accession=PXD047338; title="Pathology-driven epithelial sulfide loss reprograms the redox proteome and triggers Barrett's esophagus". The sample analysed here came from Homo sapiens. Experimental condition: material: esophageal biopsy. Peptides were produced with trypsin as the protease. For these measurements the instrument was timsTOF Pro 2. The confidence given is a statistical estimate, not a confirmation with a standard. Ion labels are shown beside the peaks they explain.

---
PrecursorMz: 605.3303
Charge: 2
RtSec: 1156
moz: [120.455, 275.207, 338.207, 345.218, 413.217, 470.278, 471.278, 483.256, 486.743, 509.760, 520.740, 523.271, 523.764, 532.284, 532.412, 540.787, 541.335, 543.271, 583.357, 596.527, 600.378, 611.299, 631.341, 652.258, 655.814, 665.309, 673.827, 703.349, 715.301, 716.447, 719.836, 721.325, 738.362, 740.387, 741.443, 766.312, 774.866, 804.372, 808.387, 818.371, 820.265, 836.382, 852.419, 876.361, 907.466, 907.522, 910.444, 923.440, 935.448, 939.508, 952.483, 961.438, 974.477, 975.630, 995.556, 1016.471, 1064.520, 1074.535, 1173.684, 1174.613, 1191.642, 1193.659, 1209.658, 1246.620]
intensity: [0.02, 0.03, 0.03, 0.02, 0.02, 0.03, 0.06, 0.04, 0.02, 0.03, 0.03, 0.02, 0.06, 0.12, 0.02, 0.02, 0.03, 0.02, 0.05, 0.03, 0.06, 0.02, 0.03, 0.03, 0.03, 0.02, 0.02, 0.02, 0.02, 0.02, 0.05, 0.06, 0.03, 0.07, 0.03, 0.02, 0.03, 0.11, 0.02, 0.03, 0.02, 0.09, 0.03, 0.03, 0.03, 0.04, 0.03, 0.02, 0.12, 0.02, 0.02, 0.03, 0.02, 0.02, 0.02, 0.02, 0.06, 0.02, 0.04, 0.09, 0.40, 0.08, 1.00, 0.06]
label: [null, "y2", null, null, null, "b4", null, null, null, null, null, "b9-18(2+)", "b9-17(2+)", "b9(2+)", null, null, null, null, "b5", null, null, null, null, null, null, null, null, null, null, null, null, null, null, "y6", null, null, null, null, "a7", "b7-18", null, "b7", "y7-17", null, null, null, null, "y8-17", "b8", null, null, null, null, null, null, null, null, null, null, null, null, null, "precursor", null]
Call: LRAEIDNVKK with an aluminium ion in place of three protons (+23.958 Da); the site is not settled (high)
Taxon: Homo sapiens